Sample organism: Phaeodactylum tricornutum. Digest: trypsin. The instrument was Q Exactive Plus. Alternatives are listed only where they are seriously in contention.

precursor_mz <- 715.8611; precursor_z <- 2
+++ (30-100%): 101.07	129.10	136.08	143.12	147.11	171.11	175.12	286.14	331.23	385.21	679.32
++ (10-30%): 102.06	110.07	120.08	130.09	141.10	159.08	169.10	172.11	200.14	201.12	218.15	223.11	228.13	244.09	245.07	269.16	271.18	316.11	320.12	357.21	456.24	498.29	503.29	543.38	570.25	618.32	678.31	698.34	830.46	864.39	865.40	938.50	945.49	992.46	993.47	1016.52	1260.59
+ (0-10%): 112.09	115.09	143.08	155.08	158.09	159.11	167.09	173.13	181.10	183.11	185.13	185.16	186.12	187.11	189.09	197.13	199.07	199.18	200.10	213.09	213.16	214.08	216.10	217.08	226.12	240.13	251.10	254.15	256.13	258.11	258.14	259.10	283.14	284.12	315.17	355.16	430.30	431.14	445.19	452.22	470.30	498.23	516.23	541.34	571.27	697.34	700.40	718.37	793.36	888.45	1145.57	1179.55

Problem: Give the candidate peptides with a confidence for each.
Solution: AVDEADLVDAERK
Reliability: 99%

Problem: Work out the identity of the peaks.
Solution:
147.11: y1
503.29: y4
618.32: y5
830.46: y7
945.49: y8
1016.52: y9
1145.57: y10
1260.59: y11
171.11: b2
286.14: b3
129.10: y1-H2O
130.09: y1-NH3
143.12: a2
258.14: a3
316.11: internal DEA
102.06: Imm-E
112.09: Imm-R-NH3

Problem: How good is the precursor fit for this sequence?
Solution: m/z calculated: 715.8597. Resulting error: +1.9 ppm.